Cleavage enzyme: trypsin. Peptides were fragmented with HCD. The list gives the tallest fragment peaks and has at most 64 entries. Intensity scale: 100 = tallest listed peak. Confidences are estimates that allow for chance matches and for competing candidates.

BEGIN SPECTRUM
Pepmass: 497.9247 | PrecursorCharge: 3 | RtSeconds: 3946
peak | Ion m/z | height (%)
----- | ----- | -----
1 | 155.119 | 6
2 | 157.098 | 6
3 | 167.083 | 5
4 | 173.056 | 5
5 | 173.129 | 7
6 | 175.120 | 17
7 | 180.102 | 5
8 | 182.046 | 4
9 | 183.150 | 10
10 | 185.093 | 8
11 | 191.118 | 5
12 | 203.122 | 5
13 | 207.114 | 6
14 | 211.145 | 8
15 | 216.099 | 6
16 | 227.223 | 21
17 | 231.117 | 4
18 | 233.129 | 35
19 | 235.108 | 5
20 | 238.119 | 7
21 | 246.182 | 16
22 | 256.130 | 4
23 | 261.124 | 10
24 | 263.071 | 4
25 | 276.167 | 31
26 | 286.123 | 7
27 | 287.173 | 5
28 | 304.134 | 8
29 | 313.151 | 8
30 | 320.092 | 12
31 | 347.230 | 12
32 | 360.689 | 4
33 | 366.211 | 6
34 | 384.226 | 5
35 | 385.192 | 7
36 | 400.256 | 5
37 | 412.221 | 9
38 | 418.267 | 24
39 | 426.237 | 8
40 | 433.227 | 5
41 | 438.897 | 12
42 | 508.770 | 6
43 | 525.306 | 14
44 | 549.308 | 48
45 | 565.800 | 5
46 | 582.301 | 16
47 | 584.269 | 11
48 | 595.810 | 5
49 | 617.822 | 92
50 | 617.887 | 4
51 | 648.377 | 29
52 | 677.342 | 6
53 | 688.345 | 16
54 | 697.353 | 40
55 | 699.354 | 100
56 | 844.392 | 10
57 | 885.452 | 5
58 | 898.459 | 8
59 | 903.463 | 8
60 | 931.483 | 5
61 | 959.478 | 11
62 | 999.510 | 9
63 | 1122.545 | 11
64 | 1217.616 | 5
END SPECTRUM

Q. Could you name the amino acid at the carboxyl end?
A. K = lysine.

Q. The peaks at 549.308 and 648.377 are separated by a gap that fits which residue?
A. Taking the difference yields 99.069, in agreement with valine (V), residue mass 99.068.

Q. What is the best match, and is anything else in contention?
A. LPSAGVGDM[Oxidation]VMATVK - very strong

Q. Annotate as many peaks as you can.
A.
ion	m/z
y5	549.31
b8	697.35
y6	648.38
y4	418.27
y2	246.18
b6	525.31
internal-GDM[Oxidation]	320.09
y3	347.23
a2	183.15
b9	844.39
internal-PSAGV	412.22
internal-MAT	304.13
b2	211.15
internal-PSAG	313.15
y9-CH4SO	903.46
b5	426.24
internal-MAT-H2O	286.12
internal-PSA-H2O	238.12
internal-SAG	216.10
y13-CH4SO	1217.62
y4-H2O	400.26
internal-PSA	256.13

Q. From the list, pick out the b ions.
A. b2, b5, b6, b8 and b9.

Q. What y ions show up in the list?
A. y2, y3, y4, y5 and y6.